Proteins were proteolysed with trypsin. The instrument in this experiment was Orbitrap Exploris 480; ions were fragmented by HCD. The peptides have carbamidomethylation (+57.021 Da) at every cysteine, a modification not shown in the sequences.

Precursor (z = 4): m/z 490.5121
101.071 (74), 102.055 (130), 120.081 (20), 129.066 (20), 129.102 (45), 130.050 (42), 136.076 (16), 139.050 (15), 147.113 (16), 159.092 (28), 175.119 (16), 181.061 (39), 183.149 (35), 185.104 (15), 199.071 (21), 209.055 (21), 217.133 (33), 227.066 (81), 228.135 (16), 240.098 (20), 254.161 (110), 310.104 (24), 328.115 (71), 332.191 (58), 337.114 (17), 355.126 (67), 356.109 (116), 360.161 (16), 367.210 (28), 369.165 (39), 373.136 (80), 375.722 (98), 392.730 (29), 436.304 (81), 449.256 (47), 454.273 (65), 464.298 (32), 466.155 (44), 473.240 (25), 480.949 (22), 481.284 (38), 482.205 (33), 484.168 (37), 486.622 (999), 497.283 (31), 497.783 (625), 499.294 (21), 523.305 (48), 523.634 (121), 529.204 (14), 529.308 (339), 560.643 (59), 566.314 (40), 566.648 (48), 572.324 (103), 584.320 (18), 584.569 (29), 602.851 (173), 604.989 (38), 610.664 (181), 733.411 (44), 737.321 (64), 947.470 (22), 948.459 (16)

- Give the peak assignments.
  175.119 -> y1 +R; 497.283 -> y4 +PQP; 375.722 -> y6++ +PR; 449.256 -> y7++ +F; 497.783 -> y8++ +P; 332.191 -> y8+++; 602.851 -> y10++ +PI; 454.273 -> y11+++ +R; 486.622 -> y12+++ +P; 529.308 -> y13+++ +Q; 572.324 -> y14+++ +E; 610.664 -> y15+++ +D; 254.161 -> y2-H2O; 733.411 -> y6-NH3; 367.210 -> y6-NH3++; 227.066 -> b2-H2O; 356.109 -> b3-H2O; 484.168 -> b4-H2O; 737.321 -> b6-H2O; 369.165 -> b6-H2O++; 102.055 -> a1; 355.126 -> int. DEQ-H2O; 373.136 -> int. DEQ; 464.298 -> int. PRPI; 101.071 -> Imm-Q; 120.081 -> Imm-F

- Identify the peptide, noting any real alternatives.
    EDEQPRPIPFPRPQPR - confident, 99%

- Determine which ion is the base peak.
  mz=486.622; ion=y12+++; description=the last 12 residues (PRPIPFPRPQPR), charge 3+

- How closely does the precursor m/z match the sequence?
  The m/z should be 490.5103 in theory, so the error is +3.6 ppm.

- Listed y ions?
  y1, y4, y6, y7, y8, y10, y11, y12, y13, y14 and y15.

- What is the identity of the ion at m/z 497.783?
  m/z 497.783 is identified as y8++, representing the last 8 residues (PFPRPQPR), charge 2+.